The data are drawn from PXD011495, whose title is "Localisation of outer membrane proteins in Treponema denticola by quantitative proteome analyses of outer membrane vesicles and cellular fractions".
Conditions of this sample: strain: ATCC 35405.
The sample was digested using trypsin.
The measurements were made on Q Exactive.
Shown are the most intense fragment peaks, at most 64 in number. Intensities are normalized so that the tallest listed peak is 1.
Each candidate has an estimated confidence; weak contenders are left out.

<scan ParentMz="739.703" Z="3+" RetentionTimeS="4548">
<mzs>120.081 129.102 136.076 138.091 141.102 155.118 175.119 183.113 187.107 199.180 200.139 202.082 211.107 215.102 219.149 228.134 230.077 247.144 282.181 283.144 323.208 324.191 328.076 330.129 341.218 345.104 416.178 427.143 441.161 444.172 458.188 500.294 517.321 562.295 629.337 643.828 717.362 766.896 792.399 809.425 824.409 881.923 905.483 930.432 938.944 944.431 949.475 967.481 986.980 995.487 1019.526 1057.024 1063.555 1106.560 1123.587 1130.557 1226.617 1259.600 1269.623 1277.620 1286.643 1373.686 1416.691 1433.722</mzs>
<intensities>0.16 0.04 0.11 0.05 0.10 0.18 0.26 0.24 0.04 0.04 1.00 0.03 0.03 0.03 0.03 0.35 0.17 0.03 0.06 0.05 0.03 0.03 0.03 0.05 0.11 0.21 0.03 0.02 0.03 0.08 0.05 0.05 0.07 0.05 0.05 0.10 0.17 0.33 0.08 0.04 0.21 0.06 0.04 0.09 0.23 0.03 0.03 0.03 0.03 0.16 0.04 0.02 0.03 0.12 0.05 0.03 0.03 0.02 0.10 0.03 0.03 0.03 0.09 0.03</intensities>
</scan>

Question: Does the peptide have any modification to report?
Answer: None to report.

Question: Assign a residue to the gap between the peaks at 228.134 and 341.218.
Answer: The spacing comes out at 113.084. That corresponds to leucine or isoleucine (L/I), residue mass 113.084.

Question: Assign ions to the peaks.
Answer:
120.081,imm. F
136.076,imm. Y
175.119,y1
187.107,internal SV
200.139,a2
202.082,internal SN
211.107,b2-NH3
215.102,internal DV
219.149,internal VF-CO
228.134,b2
230.077,internal ND
247.144,internal VF
323.208,b3-H2O
324.191,b3-NH3
330.129,internal DDV
341.218,b3
345.104,internal NDD
444.172,internal NDDV
458.188,internal INDD
500.294,y4-NH3
517.321,y4
562.295,y9^2
629.337,y5-NH3
643.828,y10^2
717.362,y11^2
766.896,y12^2
792.399,y6-NH3
809.425,y6
824.409,y13^2
881.923,y14^2
905.483,y7-NH3
930.432,y15-NH3^2
938.944,y15^2
986.980,y16-NH3^2
995.487,y16^2
1019.526,y8-NH3
1106.560,y9-NH3
1123.587,y9
1269.623,y10-NH3
1286.643,y10
1416.691,y11-NH3
1433.722,y11

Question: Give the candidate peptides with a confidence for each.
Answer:
1. NLINDDVFYSNLYESVRR: high, 99%

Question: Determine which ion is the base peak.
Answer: Assignment for m/z 200.139: a2, i.e. the first 2 residues (NL), charge 1+, minus CO.

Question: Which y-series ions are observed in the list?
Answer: y1, y4, y6, y9, y10, y11, y12, y13, y14, y15 and y16.